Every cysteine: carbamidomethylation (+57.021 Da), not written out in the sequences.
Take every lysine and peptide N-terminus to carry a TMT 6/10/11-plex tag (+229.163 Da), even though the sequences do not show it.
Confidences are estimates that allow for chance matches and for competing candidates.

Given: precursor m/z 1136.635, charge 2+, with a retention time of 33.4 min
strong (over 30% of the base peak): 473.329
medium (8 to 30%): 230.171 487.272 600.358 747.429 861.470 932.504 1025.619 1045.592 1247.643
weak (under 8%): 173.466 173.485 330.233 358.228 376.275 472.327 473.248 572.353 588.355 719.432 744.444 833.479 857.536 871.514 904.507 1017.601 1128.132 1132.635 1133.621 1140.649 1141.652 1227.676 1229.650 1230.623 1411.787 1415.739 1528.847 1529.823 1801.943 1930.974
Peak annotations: 376.275 (y1), 473.329 (y2), 588.355 (y3), 744.444 (y5), 857.536 (y6), 1025.619 (y8), 1140.649 (y9), 1227.676 (y10), 1411.787 (y12), 358.228 (b1), 487.272 (b2), 600.358 (b3), 747.429 (b4), 861.470 (b5), 932.504 (b6), 1045.592 (b7), 1132.635 (b8), 1247.643 (b9), 1415.739 (b11), 1528.847 (b12), 1229.650 (b9-H2O), 1230.623 (b9-NH3), 330.233 (a1), 572.353 (a3), 719.432 (a4), 904.507 (a6), 1128.132 (precursor-NH3++), 230.171 (cleaved tag), 1141.652 (y9 isotope)
Sequence: QELFNALSDPALGVDPK 0.99
Mods: only the fixed ones
Theoretical neutral mass: 2271.2516 Da
Bond coverage: 14 of 16
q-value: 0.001
Neutral mass: 2271.255 Da
Order taken from the database: P10-A11, G13-V14

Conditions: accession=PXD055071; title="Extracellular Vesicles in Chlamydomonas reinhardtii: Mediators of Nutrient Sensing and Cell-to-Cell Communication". The biological source of the sample is Chlamydomonas reinhardtii. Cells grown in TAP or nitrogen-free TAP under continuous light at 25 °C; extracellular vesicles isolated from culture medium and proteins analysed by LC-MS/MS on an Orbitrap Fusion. Sample conditions: material: extracellular vesicles from culture medium. The proteins underwent trypsin digestion. Spectra were acquired by HCD fragmentation; the instrument was Orbitrap Fusion.